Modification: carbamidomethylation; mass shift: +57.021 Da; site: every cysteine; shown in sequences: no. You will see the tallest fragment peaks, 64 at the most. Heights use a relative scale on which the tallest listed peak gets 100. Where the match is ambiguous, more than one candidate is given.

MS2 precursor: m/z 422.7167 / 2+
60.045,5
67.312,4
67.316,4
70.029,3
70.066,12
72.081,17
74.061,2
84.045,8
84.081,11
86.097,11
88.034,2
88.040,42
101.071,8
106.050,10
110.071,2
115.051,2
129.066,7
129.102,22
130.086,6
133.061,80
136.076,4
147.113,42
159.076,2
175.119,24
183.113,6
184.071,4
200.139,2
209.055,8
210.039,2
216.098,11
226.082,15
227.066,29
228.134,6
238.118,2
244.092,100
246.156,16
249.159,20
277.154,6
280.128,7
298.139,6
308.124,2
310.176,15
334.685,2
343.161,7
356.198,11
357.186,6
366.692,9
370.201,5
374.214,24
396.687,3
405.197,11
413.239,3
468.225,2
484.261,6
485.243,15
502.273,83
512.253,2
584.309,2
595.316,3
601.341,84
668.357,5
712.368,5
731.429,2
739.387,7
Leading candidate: DQVQQAR
Reliability: very strong
Cleavages seen: 5 of 6; Protein: Perilipin-3 (PLIN3, O60664); Protein positions: 357-363; Taxon: Homo sapiens; Measured neutral mass: 843.419 Da; Residues whose order the peaks leave open: D1-Q2
Peak annotations:
Imm-V	72.081
Imm-Q-NH3	84.045
a1	88.040
Imm-Q	101.071
y1	175.119
internal-QV-CO	200.139
a2	216.098
b2-H2O	226.082
b2-NH3	227.066
internal-QV	228.134
b2	244.092
y2	246.156
b3	343.161
y3-NH3	357.186
y3	374.214
y4-H2O	484.261
y4-NH3	485.243
y4	502.273
y5-NH3	584.309
y5	601.341
y6-NH3	712.368

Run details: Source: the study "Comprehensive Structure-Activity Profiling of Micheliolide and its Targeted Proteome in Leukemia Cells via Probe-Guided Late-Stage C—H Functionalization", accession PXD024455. Sample organism: Homo sapiens. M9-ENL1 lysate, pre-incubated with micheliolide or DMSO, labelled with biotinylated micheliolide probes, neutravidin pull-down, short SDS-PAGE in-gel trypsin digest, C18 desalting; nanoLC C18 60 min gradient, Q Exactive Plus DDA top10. Experimental condition: strain: M9-ENL1; material: cell lysate; extract: neutravidin pull-down with biotinylated micheliolide probe. Digestion was done with trypsin. Spectra were recorded on Q Exactive Plus using HCD fragmentation.